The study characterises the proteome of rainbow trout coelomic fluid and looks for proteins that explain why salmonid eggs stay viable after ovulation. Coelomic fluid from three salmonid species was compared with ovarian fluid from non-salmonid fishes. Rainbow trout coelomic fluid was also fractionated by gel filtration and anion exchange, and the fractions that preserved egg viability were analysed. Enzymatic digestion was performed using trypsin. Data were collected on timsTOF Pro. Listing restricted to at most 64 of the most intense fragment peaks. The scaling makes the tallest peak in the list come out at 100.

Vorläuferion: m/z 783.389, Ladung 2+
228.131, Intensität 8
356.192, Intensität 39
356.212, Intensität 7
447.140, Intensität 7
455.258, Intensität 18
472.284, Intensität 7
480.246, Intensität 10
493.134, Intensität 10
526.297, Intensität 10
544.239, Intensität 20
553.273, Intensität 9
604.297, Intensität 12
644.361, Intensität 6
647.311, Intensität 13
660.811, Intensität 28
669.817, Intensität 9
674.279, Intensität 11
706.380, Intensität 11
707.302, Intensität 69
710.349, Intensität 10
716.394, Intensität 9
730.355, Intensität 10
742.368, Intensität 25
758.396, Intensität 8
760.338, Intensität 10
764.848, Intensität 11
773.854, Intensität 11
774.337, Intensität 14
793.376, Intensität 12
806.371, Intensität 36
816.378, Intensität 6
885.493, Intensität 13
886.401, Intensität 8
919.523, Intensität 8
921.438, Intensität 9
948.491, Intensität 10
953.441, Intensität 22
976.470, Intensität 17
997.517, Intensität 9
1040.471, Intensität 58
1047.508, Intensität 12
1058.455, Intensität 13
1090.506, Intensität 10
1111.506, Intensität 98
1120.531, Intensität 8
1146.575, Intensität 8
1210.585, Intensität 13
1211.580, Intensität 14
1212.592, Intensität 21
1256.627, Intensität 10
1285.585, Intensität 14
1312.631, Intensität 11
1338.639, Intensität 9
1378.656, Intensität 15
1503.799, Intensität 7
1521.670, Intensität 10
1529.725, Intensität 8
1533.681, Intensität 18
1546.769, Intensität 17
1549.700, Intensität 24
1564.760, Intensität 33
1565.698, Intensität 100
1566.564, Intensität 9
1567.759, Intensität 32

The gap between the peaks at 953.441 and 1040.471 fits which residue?
A residue mass of 87.032, that of serine (S), matches the observed gap of 87.030.

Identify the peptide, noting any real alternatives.
NLQVASFVYSYM[Oxidation]K
Posterior probability: 0.99

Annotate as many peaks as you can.
1111.506 → y9
707.302 → y5
1040.471 → y8
356.192 → b3
806.371 → y6
660.811 → y11-H2O++
742.368 → y6-CH4SO
953.441 → y7
1212.592 → y10 2nd isotope
544.239 → y4
455.258 → b4
976.470 → y8-CH4SO
1211.580 → y10 isotope
1210.585 → y10
1047.508 → y9-CH4SO
526.297 → b5
480.246 → y4-CH4SO
1338.639 → y11
669.817 → y11++
228.131 → b2
1146.575 → y10-CH4SO

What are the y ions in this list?
y4, y5, y6, y7, y8, y9, y10 and y11.